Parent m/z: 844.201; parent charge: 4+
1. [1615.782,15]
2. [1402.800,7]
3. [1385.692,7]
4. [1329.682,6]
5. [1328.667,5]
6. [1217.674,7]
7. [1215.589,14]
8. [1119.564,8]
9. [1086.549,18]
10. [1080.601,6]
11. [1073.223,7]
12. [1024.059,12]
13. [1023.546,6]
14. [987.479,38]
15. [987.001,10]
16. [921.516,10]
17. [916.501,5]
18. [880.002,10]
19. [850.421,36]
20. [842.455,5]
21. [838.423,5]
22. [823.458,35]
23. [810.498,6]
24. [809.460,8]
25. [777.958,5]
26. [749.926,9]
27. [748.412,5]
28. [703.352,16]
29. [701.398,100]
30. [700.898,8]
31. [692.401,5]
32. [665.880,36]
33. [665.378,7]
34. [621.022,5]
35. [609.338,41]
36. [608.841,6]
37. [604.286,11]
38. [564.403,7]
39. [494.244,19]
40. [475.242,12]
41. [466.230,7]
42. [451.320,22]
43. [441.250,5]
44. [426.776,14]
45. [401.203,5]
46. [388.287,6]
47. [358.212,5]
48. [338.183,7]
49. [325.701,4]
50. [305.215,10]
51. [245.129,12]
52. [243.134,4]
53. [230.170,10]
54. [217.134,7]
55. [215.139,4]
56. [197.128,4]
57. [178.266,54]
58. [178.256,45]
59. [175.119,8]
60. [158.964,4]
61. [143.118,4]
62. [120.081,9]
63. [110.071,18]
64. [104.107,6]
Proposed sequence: (+304.21)-K(+304.21)DYSDLAPFITEGLEVHFVEHYR
Estimated confidence: 0.99
Lower-ranked matches: none in contention
Chemical formula: C144[13C]14H235N33[15N]4O44
Cleavages seen: 18 of 22
Protein match: Lon protease homolog, mitochondrial (Lonp1, Q8CGK3)
Position in protein: 907-929
Fragment ions: 175.12 -> y_1, 338.18 -> y_2, 475.24 -> y_3, 604.29 -> y_4, 703.35 -> y_5, 850.42 -> y_6, 987.48 -> y_7, 494.24 -> y_7++, 1086.55 -> y_8, 1215.59 -> y_9, 1328.67 -> y_10, 1385.69 -> y_11, 1615.78 -> y_13, 987.00 -> y_16++, 426.78 -> b_2++, 1217.67 -> b_5, 609.34 -> b_5++, 665.88 -> b_6++, 701.40 -> b_7++, 749.93 -> b_8++, 823.46 -> b_9++, 880.00 -> b_10++, 921.52 -> b_11-H2O++, 197.13 -> internal IT-H2O, 215.14 -> internal IT, 217.13 -> internal PF-CO, 243.13 -> internal LE, 245.13 -> internal PF, 358.21 -> internal PFI, 401.20 -> internal ITEG, 110.07 -> immonium H, 120.08 -> immonium F, 305.22 -> intact tag, 1329.68 -> y_10 13C

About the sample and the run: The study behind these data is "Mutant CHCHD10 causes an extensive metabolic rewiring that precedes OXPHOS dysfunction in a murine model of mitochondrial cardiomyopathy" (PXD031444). Source organism: Mus musculus. Sample details: material: heart. Digestion enzyme: trypsin. The mass spectrometer used was Orbitrap Fusion Lumos, with HCD as the fragmentation method.